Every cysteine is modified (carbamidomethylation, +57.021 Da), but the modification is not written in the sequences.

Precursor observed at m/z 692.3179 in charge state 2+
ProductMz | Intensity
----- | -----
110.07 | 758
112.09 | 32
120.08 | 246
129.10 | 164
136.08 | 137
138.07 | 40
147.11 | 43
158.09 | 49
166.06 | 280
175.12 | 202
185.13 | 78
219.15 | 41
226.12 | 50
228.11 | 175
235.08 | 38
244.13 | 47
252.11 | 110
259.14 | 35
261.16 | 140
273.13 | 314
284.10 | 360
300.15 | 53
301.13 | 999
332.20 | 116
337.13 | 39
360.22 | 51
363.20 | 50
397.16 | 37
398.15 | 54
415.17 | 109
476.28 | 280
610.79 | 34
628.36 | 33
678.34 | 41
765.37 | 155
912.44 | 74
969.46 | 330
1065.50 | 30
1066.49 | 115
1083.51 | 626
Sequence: YHNGFSSDLSTR
Match confidence: 0.99
Modified residues: none
Chemical formula: C59H86N18O21
Theoretical neutral mass: 1382.6215 Da
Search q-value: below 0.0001
Source protein: 2-oxoglutarate dehydrogenase E1 component (odhA, A0A0H3LU49)
Location: 305-316
Measured neutral mass: 1382.621 Da
Residues the ladder does not order: S7-D8, S10-T11
What each peak is: 110.07 imm(H) | 112.09 imm(R-NH3) | 120.08 imm(F) | 136.08 imm(Y) | 158.09 y1-NH3 | 175.12 y1 | 252.11 HN internal | 259.14 y2-NH3 | 273.13 a2 | 301.13 b2 | 363.20 y3 | 398.15 b3-NH3 | 415.17 b3 | 476.28 y4 | 610.79 y11 2+ | 678.34 y6 | 765.37 y7 | 912.44 y8 | 969.46 y9 | 1065.50 y10-H2O | 1066.49 y10-NH3 | 1083.51 y10

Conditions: organism=Bordetella bronchiseptica. Recorded for this sample: material: cells; medium: Stainer-Scholte medium. The protease used was trypsin. Recorded on Q Exactive.